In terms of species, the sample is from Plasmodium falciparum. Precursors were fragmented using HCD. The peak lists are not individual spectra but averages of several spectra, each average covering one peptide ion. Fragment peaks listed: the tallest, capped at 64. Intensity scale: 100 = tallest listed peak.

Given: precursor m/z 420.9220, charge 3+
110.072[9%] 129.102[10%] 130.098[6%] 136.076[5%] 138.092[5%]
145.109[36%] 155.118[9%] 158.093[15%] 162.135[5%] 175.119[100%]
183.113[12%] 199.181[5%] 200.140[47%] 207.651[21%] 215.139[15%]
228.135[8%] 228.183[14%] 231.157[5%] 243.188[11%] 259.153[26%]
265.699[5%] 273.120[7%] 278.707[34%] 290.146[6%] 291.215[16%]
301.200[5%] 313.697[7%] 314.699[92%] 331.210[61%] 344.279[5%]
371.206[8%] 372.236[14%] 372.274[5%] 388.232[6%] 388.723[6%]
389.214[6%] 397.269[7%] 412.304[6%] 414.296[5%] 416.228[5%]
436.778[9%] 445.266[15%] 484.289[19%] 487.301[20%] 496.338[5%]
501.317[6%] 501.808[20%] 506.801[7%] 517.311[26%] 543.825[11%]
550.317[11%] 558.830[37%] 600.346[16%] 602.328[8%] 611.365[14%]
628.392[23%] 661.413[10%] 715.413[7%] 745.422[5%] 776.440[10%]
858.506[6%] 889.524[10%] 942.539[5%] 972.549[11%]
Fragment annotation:
175.119,y1 +R
290.146,y2 +D
389.214,y3 +V
661.413,y4 +K[iTRAQ4plex]
331.210,y4²⁺
776.440,y5 +D
388.723,y5²⁺
889.524,y6 +L
445.266,y6²⁺
501.808,y7²⁺ +L
259.153,b1 +[iTRAQ4plex]-N
372.236,b2 +L
600.346,b4 +LD
436.778,b5²⁺ +K[iTRAQ4plex]
543.825,b7²⁺ +VD
158.093,y1-NH3
273.120,y2-NH3
371.206,y3-H2O
231.157,a1
487.301,int. DK[iTRAQ4plex]V
501.317,int. LDK[iTRAQ4plex]
602.328,int. DK[iTRAQ4plex]VD
145.109,intact tag
Best hit: [iTRAQ4plex]-NLLDK[iTRAQ4plex]VDR (99%)
PTMs: an iTRAQ 4-plex tag on the N-terminus and an iTRAQ 4-plex tag on K5; Theoretical neutral mass: 1259.7441 Da; Share of listed intensity explained: 44%